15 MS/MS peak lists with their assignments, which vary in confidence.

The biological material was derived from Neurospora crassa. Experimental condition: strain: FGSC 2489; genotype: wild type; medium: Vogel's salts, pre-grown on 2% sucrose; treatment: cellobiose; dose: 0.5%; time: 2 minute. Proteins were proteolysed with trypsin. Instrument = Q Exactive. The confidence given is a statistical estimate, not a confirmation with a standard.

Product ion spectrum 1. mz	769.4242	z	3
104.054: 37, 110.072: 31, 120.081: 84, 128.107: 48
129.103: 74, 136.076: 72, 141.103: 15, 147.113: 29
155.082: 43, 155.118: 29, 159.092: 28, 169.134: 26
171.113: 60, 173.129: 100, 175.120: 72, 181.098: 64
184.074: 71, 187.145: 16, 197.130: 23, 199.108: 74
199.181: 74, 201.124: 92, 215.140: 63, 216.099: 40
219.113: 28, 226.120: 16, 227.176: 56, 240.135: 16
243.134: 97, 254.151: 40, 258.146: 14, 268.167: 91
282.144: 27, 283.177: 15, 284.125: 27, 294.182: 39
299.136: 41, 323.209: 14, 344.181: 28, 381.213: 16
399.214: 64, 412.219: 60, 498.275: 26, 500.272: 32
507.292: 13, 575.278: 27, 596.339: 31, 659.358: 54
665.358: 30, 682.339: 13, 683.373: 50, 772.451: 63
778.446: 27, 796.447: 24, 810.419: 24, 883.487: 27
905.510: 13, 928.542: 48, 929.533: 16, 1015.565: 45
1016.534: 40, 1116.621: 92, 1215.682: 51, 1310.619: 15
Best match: VTGGTLYPGLMVTSGVIYHALR at M+1 - 0.90
Modifications: none | Calculated monoisotopic mass: 2304.2300 Da | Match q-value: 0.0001 | Order not fixed by the main ion series: V1-T2, G4-M11, G15-V16, Y18-L21
Matched peaks: 104.05 is imm. M; 110.07 is imm. H; 136.08 is imm. Y; 173.13 is a2; 175.12 is y1; 201.12 is b2; 216.10 is internal TGG; 240.14 is b3-H2O; 258.15 is b3; 268.17 is internal PGL; 498.28 is internal PGLMV; 659.36 is y5; 665.36 is y12-NH3^2; 683.37 is y19^3; 772.45 is y6; 928.54 is y8; 1015.57 is y9; 1116.62 is y10; 1215.68 is y11

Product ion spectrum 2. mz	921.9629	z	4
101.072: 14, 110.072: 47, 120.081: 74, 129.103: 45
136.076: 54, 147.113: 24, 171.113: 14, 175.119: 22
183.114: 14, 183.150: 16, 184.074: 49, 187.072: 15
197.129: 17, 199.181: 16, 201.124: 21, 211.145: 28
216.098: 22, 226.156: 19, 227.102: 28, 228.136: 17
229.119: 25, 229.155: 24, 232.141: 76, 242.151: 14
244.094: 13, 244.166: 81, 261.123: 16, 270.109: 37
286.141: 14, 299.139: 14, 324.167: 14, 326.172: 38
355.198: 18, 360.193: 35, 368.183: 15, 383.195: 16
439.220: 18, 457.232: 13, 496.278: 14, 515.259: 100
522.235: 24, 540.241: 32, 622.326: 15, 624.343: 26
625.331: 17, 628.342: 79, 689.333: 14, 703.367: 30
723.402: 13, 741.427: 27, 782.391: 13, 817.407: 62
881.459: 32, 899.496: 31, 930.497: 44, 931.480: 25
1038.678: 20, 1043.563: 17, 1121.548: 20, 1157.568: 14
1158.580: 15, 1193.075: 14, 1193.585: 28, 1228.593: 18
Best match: VSHSEPPKEDLSAVALEHTIDEANALINGTSDVPK at M+1 - 0.55; alternatively VSHSEPPKEDLSAVALEHTIDEAN[+0.9840]ALINGTSDVPK - 0.30
Matched peaks (best match): 110.07 is imm. H; 129.10 is y1-H2O; 147.11 is y1; 226.16 is y2-H2O; 242.15 is internal AVA; 244.17 is y2; 324.17 is b3; 355.20 is internal PKE; 457.23 is y9-NH3^2; 522.24 is b5-H2O; 540.24 is b5; 628.34 is y6-H2O; 689.33 is b13^2; 703.37 is y7; 817.41 is y8; 930.50 is y9; 1043.56 is y10; 1193.08 is b22^2; 1193.59 is b22^2 13C; 1228.59 is b23^2

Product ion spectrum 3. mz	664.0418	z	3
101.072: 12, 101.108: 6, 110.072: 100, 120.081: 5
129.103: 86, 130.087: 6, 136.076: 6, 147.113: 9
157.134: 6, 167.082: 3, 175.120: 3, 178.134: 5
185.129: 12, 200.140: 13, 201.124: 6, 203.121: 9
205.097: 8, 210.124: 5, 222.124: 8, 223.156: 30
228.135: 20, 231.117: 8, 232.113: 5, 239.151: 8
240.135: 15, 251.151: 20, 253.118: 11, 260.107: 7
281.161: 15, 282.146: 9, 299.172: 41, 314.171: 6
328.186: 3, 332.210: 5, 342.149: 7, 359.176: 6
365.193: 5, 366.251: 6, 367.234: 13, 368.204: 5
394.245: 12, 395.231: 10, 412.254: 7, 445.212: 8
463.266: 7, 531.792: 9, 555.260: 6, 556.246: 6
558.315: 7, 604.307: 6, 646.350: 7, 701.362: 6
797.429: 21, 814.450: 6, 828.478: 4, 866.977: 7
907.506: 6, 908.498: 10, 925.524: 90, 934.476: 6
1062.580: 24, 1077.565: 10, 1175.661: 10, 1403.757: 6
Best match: KQMVVDILHPNRPNISK at M+1 - 0.99
Modifications: none | Calculated monoisotopic mass: 1988.0989 Da | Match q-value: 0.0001 | Order not fixed by the main ion series: K1-Q2, M3-V5, N11-R12, P13-S16
Matched peaks: 101.07 is imm. Q; 101.11 is a1; 110.07 is imm. H; 120.08 is b2-H2O^2; 129.10 is y1-H2O; 130.09 is y1-NH3; 147.11 is y1; 200.14 is internal NI-CO; 201.12 is internal IS; 203.12 is internal MV-CO; 223.16 is internal LH-CO; 228.14 is internal NI; 231.12 is internal MV; 232.11 is internal QM-CO; 239.15 is b2-H2O; 240.14 is b2-NH3; 251.15 is internal LH; 260.11 is internal QM; 314.17 is internal VVD; 328.19 is internal VDI; 359.18 is internal QMV; 368.20 is internal PNR; 445.21 is internal MVVD; 463.27 is y8^2; 531.79 is y9^2; 558.32 is y5; 701.36 is b6; 797.43 is b7-NH3; 814.45 is b7; 828.48 is y7; 866.98 is y15^2; 907.51 is y8-H2O; 908.50 is y8-NH3; 925.52 is y8; 1062.58 is y9; 1175.66 is y10; 1403.76 is y12

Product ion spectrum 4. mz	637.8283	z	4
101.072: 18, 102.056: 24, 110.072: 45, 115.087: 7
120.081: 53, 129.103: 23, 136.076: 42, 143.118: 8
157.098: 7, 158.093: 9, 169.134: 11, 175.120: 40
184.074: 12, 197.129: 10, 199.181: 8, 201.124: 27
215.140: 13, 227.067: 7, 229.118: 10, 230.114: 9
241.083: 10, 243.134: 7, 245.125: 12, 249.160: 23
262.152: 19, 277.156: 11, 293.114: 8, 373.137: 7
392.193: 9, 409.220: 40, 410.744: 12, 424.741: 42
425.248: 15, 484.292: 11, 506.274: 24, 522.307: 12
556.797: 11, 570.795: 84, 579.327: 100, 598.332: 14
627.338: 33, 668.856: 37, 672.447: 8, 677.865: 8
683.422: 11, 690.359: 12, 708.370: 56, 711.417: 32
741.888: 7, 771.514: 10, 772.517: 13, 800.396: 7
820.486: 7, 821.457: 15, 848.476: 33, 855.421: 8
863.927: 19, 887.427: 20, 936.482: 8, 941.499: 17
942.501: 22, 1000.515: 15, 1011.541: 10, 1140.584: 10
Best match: IRVDNIHYELTQEDLEGLFSR at M+1 - 0.99
Modifications: none | Calculated monoisotopic mass: 2546.2765 Da | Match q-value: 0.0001 | Order not fixed by the main ion series: I1-D4
Matched peaks: 101.07 is imm. Q; 102.06 is imm. E; 110.07 is imm. H; 120.08 is imm. F; 136.08 is imm. Y; 158.09 is y1-NH3; 175.12 is y1; 197.13 is internal LT-H2O; 201.12 is internal DL-CO; 215.14 is internal LT; 229.12 is internal DL; 230.11 is internal TQ; 243.13 is internal EL; 245.13 is y2-NH3; 262.15 is y2; 293.11 is internal YE; 373.14 is internal QED; 392.19 is y3-NH3; 409.22 is y3; 424.74 is b7^2; 484.29 is b4; 506.27 is b8^2; 522.31 is y4; 570.80 is b9^2; 579.33 is y5; 598.33 is b5; 627.34 is b10^2; 668.86 is b11-H2O^2; 677.87 is b11^2; 683.42 is a6; 690.36 is y6-H2O; 708.37 is y6; 711.42 is b6; 741.89 is b12^2; 820.49 is a7; 821.46 is y7; 848.48 is b7; 855.42 is b14-NH3^2; 863.93 is b14^2; 936.48 is y8; 1011.54 is b8; 1140.58 is b9

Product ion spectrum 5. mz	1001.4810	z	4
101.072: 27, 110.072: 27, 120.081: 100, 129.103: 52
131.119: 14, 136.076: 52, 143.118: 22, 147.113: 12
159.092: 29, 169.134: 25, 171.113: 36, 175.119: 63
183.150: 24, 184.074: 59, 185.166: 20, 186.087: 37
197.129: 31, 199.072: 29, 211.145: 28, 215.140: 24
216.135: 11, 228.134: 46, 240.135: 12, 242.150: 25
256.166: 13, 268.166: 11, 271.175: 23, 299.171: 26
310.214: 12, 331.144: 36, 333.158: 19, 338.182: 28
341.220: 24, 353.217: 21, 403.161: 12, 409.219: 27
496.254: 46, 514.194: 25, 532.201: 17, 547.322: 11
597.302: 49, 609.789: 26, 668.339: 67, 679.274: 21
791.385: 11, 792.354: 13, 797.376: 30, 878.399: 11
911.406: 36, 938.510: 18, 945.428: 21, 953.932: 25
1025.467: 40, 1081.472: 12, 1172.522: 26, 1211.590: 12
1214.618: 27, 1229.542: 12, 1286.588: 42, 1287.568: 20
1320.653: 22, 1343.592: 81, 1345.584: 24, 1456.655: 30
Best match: QGFSEFLSGQANNNQGNLLGAVAGGILGGGFNNEATSAYR at M+2 - 0.25; alternatively QGFSEFLSGQANN[+0.9840]NQGNLLGAVAGGILGGGFNNEATSAYR at M+1 - 0.15; alternatively QGFSEFLSGQANNN[+0.9840]QGNLLGAVAGGILGGGFNNEATSAYR at M+1 - 0.15; alternatively QGFSEFLSGQAN[+0.9840]NNQGNLLGAVAGGILGGGFNNEATSAYR at M+1 - 0.15
Matched peaks (best match): 101.07 is a1; 120.08 is imm. F; 136.08 is imm. Y; 143.12 is internal LG-CO; 171.11 is internal LG; 175.12 is y1; 186.09 is b2; 228.13 is internal NL; 242.15 is internal LGA; 299.17 is internal GAVA; 333.16 is b3; 338.18 is y2; 341.22 is internal NLL; 403.16 is b4-NH3; 409.22 is y3; 496.25 is y4; 532.20 is b5-NH3; 597.30 is y5; 668.34 is y6; 679.27 is b6-NH3; 791.39 is b7-H2O; 792.35 is b7-NH3; 797.38 is y7; 878.40 is b8-H2O; 911.41 is y8; 1025.47 is y9; 1172.52 is y10; 1229.54 is y11; 1286.59 is y12; 1343.59 is y13; 1456.66 is y14

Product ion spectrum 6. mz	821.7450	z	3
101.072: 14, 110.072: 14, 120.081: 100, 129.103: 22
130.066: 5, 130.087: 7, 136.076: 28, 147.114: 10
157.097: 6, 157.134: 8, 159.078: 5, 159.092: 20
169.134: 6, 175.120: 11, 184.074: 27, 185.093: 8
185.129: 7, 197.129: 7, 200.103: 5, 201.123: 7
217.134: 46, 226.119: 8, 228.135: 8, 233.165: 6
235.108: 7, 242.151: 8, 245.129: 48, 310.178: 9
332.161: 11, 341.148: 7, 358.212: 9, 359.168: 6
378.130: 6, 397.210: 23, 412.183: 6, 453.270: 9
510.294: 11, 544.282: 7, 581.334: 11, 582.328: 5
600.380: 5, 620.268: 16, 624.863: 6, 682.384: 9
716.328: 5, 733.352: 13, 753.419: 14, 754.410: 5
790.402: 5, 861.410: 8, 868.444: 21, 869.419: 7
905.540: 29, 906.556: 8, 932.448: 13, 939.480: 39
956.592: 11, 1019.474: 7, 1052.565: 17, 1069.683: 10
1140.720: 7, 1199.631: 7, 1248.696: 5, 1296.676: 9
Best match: NKDDFLQAFSPFIADATALSYK at M+1 - 0.99
Modifications: none | Calculated monoisotopic mass: 2461.2165 Da | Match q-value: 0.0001 | Order not fixed by the main ion series: N1-F5, F9-S10
Matched peaks: 101.07 is imm. Q; 120.08 is imm. F; 129.10 is y1-H2O; 130.09 is y1-NH3; 136.08 is imm. Y; 147.11 is y1; 157.10 is internal SP-CO; 157.13 is internal IA-CO; 185.09 is internal SP; 185.13 is internal IA; 200.10 is internal QA; 201.12 is internal LS; 217.13 is internal PF-CO; 226.12 is b2-NH3; 235.11 is internal FS; 242.15 is internal LQ; 245.13 is internal PF; 310.18 is y2; 332.16 is internal FSP; 341.15 is b3-NH3; 358.21 is internal PFI; 378.13 is internal DDF; 397.21 is y3; 510.29 is y4; 544.28 is internal PFIAD; 581.33 is y5; 620.27 is b5; 682.38 is y6; 716.33 is b6-NH3; 733.35 is b6; 753.42 is y7; 861.41 is b7; 868.44 is y8; 932.45 is b8; 939.48 is y9; 1052.57 is y10; 1199.63 is y11; 1296.68 is y12

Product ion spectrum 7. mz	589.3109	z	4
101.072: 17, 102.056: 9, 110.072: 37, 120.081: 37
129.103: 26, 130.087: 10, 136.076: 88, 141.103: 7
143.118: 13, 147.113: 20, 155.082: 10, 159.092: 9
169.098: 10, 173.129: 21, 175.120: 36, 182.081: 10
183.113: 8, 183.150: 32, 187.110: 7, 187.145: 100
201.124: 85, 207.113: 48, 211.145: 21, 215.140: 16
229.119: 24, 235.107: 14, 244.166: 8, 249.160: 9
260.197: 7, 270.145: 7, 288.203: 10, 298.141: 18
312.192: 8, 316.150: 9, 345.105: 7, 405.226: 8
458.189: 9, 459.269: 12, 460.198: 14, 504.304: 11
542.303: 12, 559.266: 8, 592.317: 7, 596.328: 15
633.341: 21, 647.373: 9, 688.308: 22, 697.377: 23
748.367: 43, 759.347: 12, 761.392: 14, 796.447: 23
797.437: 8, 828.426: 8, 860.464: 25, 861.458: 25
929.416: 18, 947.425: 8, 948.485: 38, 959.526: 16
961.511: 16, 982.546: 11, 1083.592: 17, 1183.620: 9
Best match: GRMDVEATSLPLTSVVTHGNLR at M+1 - 0.99
Modifications: none | Calculated monoisotopic mass: 2352.2220 Da | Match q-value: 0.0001 | Order not fixed by the main ion series: G1-D4, T8-S9, P11-L12, S14-V15, G19-N20
Matched peaks: 102.06 is imm. E; 110.07 is imm. H; 175.12 is y1; 288.20 is y2; 312.19 is internal PLT; 459.27 is y4; 460.20 is b4; 542.30 is y10^2; 559.27 is b5; 596.33 is y5; 647.37 is y12^2; 688.31 is b6; 697.38 is y6; 759.35 is b7; 796.45 is y7; 929.42 is b9-H2O; 947.43 is b9; 982.55 is y9; 1083.59 is y10

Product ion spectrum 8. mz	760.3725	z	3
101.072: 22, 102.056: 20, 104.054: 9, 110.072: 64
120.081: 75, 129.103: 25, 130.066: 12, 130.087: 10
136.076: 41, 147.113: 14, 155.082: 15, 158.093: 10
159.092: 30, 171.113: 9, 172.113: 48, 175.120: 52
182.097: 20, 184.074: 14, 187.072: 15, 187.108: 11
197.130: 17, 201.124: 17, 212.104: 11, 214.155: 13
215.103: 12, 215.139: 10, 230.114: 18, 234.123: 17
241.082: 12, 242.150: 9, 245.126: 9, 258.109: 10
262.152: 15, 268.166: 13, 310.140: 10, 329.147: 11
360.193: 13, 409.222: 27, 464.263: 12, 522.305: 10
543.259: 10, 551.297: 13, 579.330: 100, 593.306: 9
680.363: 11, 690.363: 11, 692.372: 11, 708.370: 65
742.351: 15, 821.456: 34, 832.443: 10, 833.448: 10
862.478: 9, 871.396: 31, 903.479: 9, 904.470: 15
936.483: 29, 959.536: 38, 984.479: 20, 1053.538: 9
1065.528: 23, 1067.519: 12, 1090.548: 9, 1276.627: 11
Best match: VDNIHYELTQEDLEGLFSR at M+1 - 0.99
Modifications: none | Calculated monoisotopic mass: 2277.0913 Da | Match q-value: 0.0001 | Order not fixed by the main ion series: V1-D2, I4-Y6, T9-Q10
Matched peaks: 101.07 is imm. Q; 102.06 is imm. E; 110.07 is imm. H; 120.08 is imm. F; 136.08 is imm. Y; 158.09 is y1-NH3; 171.11 is internal GL; 175.12 is y1; 187.07 is internal EG; 187.11 is a2; 197.13 is internal LT-H2O; 212.10 is internal TQ-H2O; 215.10 is b2; 215.14 is internal LT; 230.11 is internal TQ; 245.13 is y2-NH3; 258.11 is internal QE; 262.15 is y2; 329.15 is b3; 409.22 is y3; 522.31 is y4; 543.26 is internal IHYE; 579.33 is y5; 690.36 is y6-H2O; 708.37 is y6; 742.35 is b6; 821.46 is y7; 871.40 is b7; 936.48 is y8; 984.48 is b8; 1065.53 is y9; 1067.52 is b9-H2O; 1276.63 is y11-H2O

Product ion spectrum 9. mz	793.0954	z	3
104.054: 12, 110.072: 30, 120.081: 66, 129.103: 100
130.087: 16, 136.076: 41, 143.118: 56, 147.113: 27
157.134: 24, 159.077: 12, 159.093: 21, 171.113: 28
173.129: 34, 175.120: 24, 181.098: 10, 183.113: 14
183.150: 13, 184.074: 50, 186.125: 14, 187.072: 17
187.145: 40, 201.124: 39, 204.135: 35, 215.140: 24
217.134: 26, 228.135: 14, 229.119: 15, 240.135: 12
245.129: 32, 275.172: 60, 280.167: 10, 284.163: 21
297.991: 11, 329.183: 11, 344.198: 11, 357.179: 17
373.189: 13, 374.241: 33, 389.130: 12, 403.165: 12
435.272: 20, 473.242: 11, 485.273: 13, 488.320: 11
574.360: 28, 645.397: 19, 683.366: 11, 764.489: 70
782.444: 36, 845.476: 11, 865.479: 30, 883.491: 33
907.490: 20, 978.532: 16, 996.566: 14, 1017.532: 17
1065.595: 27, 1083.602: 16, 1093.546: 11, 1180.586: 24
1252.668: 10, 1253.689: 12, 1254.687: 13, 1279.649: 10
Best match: GLGEKPTVTLSLSDADFASLVAGK at M+1 - 0.99
Modifications: none | Calculated monoisotopic mass: 2375.2584 Da | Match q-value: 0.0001 | Order not fixed by the main ion series: G1-L2, P6-V8, D16-F17, S19-L20
Matched peaks: 120.08 is imm. F; 129.10 is y1-H2O; 130.09 is y1-NH3; 143.12 is a2; 147.11 is y1; 159.08 is internal AS; 171.11 is b2; 173.13 is internal TV-CO; 183.11 is internal TV-H2O; 186.13 is y2-H2O; 187.07 is internal GE; 187.15 is internal TL-CO; 201.12 is internal TV; 204.14 is y2; 215.14 is internal TL; 228.14 is b3; 275.17 is y3; 329.18 is a4; 357.18 is b4; 374.24 is y4; 389.13 is internal SDAD; 485.27 is b5; 574.36 is y6; 645.40 is y7; 782.44 is b8; 865.48 is b9-H2O; 883.49 is b9; 907.49 is y9; 978.53 is y10; 996.57 is b10; 1065.60 is b11-H2O; 1083.60 is b11; 1093.55 is y11; 1180.59 is y12

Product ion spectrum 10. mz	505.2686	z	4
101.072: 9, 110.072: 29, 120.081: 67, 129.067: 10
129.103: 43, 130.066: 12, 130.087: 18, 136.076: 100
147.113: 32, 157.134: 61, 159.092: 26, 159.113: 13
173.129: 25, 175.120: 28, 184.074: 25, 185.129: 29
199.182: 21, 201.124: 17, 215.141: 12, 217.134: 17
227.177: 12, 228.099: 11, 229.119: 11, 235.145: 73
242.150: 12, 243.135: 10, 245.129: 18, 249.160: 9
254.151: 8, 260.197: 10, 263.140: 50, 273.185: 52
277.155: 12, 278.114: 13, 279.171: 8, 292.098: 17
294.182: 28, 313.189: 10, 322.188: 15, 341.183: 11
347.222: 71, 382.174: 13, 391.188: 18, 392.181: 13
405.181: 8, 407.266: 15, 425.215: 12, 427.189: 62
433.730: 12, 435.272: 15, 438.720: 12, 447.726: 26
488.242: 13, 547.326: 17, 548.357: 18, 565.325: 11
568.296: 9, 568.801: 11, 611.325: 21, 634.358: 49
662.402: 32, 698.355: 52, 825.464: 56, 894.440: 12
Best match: GKHDAANSILAGALSGM[+15.9949]LFK at M+1 - 0.90
Modifications: oxidation on M17 | Calculated monoisotopic mass: 2016.0462 Da | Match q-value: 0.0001 | Order not fixed by the main ion series: G1-S8, L10-G12, A13-L14, G16-M17
Matched peaks: 110.07 is imm. H; 120.08 is imm. F; 129.10 is y1-H2O; 130.09 is y1-NH3; 147.11 is y1; 242.15 is internal LAG; 277.16 is y2-NH3; 292.10 is internal SGM[+15.9949]; 294.18 is y2; 313.19 is internal LAGA; 382.17 is b8-H2O^2; 391.19 is b8^2; 405.18 is internal LSGM[+15.9949]; 407.27 is y3; 438.72 is b9-H2O^2; 447.73 is b9^2; 547.33 is y5-CH4SO; 568.30 is b12^2; 568.80 is b12^2 13C; 611.33 is y5; 634.36 is y6-CH4SO; 698.36 is y6; 894.44 is b9

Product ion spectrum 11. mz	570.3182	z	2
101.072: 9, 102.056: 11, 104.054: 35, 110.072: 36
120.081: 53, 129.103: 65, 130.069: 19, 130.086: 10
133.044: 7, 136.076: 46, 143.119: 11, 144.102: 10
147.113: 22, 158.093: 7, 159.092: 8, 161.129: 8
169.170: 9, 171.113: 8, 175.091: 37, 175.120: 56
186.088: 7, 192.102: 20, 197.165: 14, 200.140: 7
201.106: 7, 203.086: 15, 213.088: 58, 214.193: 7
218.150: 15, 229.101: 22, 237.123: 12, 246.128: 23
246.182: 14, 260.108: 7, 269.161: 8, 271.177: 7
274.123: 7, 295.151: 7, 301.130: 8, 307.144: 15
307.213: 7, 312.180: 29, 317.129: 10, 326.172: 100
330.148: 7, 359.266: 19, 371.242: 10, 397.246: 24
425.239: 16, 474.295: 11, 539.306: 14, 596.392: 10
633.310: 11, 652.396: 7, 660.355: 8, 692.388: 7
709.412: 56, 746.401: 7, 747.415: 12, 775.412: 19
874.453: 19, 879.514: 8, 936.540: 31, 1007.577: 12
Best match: MAGGIGLNIHR at M+1 - 0.90
Modifications: none | Calculated monoisotopic mass: 1137.6077 Da | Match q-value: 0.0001 | Order not fixed by the main ion series: N8-I9
Matched peaks: 104.05 is imm. M; 110.07 is imm. H; 158.09 is y1-NH3; 175.09 is a2; 175.12 is y1; 186.09 is internal AGG; 203.09 is b2; 260.11 is b3; 295.15 is y2-NH3; 312.18 is y2; 317.13 is b4; 539.31 is y4; 652.40 is y5; 692.39 is y6-NH3; 709.41 is y6; 879.51 is y8; 936.54 is y9; 1007.58 is y10

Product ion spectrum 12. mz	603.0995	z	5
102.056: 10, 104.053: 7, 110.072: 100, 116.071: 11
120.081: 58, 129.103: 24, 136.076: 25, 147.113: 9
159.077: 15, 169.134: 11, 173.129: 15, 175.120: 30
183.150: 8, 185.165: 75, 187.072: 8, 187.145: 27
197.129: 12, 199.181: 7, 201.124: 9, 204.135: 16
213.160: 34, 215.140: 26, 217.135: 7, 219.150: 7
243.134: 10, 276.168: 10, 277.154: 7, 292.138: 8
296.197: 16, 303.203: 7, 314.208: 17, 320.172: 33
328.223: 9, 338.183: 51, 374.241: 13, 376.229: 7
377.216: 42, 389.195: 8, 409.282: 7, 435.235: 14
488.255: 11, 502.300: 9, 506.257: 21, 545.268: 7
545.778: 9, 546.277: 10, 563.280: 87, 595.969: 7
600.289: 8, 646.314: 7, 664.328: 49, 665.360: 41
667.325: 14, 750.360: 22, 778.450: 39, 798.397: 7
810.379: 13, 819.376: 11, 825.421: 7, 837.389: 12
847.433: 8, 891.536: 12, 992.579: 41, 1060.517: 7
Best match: SLHPVC[+57.0215]DKIEAFPPGHVFDSLTGETTR at M+1 - 0.90
Modifications: carbamidomethylation on C6 | Calculated monoisotopic mass: 3009.4655 Da | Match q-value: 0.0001 | Order not fixed by the main ion series: S1-L2, V5-H16, V17-L21
Matched peaks: 102.06 is imm. E; 110.07 is imm. H; 120.08 is imm. F; 159.08 is internal TG; 169.13 is internal PV-CO; 173.13 is a2; 175.12 is y1; 187.07 is internal GE; 187.15 is internal LT-CO; 197.13 is internal PV; 201.12 is b2; 215.14 is internal LT; 243.13 is internal IE; 276.17 is y2; 320.17 is b3-H2O; 338.18 is b3; 377.22 is y3; 389.20 is internal PPGH; 435.24 is b4; 506.26 is y4; 545.27 is y5-H2O; 563.28 is y5; 595.97 is b16^3; 646.31 is y6-H2O; 664.33 is y6; 750.36 is y14-NH3^2; 798.40 is y15-H2O^2

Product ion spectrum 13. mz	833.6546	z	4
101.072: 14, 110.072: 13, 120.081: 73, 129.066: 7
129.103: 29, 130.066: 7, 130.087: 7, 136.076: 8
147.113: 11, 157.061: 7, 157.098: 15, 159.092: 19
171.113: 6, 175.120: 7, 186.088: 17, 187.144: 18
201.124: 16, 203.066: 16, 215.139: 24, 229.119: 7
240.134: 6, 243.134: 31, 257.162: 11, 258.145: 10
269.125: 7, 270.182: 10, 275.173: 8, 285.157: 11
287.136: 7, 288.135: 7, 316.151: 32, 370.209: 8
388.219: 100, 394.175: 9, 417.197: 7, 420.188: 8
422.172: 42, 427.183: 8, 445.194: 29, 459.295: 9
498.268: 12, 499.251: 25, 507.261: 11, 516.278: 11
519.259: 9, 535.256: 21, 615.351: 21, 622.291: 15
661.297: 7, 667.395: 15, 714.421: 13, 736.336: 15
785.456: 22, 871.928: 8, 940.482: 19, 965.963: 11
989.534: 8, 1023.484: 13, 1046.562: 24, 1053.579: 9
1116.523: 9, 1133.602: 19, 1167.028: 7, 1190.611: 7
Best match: SDLEIGVVGQTWDSTFEFEHLGTDHAALQK at M+1 - 0.98
Modifications: none | Calculated monoisotopic mass: 3329.5841 Da | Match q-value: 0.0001 | Order not fixed by the main ion series: S1-D2, I5-Q10, S14-T15, F16-E19, G22-D24, H25-A26, A27-L28
Matched peaks: 101.07 is imm. Q; 110.07 is imm. H; 120.08 is imm. F; 129.10 is y1-H2O; 130.09 is y1-NH3; 147.11 is y1; 159.09 is imm. W; 203.07 is b2; 257.16 is y2-H2O; 258.15 is y2-NH3; 269.13 is internal GQT-H2O; 270.18 is internal IGV; 275.17 is y2; 285.16 is internal VGQ; 287.14 is internal GQT; 316.15 is b3; 417.20 is a4; 427.18 is b4-H2O; 445.19 is b4; 459.30 is y4; 667.40 is y6; 871.93 is y15^2; 940.48 is y9; 965.96 is y17^2; 1023.48 is y18^2; 1053.58 is y10; 1116.52 is y19^2; 1167.03 is y20^2; 1190.61 is y11

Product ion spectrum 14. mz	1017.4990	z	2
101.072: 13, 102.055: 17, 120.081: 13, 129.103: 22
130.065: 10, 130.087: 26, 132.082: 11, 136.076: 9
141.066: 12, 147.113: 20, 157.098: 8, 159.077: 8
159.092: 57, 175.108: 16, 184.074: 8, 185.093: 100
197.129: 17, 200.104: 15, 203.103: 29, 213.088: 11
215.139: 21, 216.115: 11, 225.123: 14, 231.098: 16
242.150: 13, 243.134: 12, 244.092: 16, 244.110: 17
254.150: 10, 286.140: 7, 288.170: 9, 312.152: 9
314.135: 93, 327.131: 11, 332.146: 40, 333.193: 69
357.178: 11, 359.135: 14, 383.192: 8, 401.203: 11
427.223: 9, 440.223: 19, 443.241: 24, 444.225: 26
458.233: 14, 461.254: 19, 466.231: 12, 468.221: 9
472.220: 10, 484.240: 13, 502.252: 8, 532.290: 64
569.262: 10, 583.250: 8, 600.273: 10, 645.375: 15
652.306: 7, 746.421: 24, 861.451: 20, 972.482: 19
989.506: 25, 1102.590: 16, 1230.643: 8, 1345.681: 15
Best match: TTELGWDQIQDTIAQWK at M+1 - 0.99
Modifications: none | Calculated monoisotopic mass: 2031.9902 Da | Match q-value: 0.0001 | Order not fixed by the main ion series: L4-G5
Matched peaks: 101.07 is imm. Q; 102.06 is imm. E; 129.10 is y1-H2O; 130.09 is y1-NH3; 147.11 is y1; 159.09 is imm. W; 175.11 is a2; 185.09 is b2-H2O; 197.13 is internal TI-H2O; 200.10 is internal AQ; 203.10 is b2; 213.09 is internal TE-H2O; 215.14 is internal TI; 216.12 is internal GW-CO; 225.12 is internal EL-H2O; 231.10 is internal TE; 242.15 is internal QI; 243.13 is internal EL; 244.09 is internal DQ; 244.11 is internal GW; 314.14 is b3-H2O; 332.15 is b3; 333.19 is y2; 357.18 is internal DQI; 359.14 is internal GWD; 401.20 is internal TELG; 427.22 is b4-H2O; 443.24 is y3-H2O; 444.23 is y3-NH3; 461.25 is y3; 472.22 is internal LGWD; 484.24 is b5-H2O; 502.25 is b5; 532.29 is y4; 645.38 is y5; 746.42 is y6; 861.45 is y7; 972.48 is y8-NH3; 989.51 is y8; 1102.59 is y9; 1230.64 is y10; 1345.68 is y11

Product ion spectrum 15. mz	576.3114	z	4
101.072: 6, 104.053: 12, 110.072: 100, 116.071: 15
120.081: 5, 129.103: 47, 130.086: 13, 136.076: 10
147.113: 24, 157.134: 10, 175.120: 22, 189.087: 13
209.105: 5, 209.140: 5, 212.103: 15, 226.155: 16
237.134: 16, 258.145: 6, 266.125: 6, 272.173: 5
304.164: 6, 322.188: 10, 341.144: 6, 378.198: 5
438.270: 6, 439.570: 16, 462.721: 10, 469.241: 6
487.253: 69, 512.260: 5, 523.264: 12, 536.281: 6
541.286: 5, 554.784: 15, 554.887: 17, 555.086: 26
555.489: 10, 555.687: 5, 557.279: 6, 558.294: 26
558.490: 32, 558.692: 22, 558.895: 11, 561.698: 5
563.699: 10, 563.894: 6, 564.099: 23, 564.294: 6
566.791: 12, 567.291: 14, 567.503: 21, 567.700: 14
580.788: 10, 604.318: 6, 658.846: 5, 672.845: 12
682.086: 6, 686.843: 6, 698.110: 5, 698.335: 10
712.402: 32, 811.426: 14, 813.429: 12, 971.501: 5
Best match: LAHQEVGHVHVHMIPKPNEK at M+2 - 0.90
Modifications: none | Calculated monoisotopic mass: 2299.2008 Da | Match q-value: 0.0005 | Order not fixed by the main ion series: L1-H3, Q4-V9, M13-I14, P15-K16, P17-E19
Matched peaks: 101.07 is imm. Q; 104.05 is imm. M; 110.07 is imm. H; 129.10 is y1-H2O; 130.09 is y1-NH3; 147.11 is y1; 157.13 is a2; 258.15 is y2-H2O; 322.19 is b3; 341.14 is internal PNE; 469.24 is y4-H2O; 487.25 is y4; 554.78 is b10^2; 604.32 is b11^2; 672.85 is b12^2; 712.40 is y6; 971.50 is b9